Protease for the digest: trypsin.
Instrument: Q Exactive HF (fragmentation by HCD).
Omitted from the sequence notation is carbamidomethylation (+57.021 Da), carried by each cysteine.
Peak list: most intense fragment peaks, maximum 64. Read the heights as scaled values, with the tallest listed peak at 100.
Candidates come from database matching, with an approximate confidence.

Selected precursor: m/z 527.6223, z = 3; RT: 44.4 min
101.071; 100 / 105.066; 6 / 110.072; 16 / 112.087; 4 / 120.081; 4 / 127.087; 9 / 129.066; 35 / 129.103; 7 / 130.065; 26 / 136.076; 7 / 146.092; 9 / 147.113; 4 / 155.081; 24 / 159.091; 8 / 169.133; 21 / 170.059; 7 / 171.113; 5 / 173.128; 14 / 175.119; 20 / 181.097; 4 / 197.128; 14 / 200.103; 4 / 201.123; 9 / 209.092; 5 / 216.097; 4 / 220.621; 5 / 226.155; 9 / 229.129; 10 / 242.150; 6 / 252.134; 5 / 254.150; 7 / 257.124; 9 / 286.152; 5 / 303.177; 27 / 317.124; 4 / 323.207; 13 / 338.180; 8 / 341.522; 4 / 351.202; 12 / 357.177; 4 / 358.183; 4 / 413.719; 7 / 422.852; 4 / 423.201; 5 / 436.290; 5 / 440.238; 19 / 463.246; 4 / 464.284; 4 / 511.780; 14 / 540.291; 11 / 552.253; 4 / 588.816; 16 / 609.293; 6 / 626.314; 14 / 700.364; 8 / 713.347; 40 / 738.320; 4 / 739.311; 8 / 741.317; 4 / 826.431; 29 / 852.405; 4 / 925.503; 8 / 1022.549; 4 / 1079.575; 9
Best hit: QAGTQRLLPGPTGER
Estimated probability: 25%
Peak labels: 101.07 (a1) | 112.09 (immonium R-NH3) | 175.12 (y1) | 181.10 (y3^2) | 200.10 (b2) | 229.13 (a3) | 252.13 (internal PGP) | 257.12 (b3) | 286.15 (y2-H2O) | 357.18 (y7^2) | 413.72 (y8^2) | 511.78 (b10^2) | 713.35 (y7) | 826.43 (y8) | 1022.55 (b10)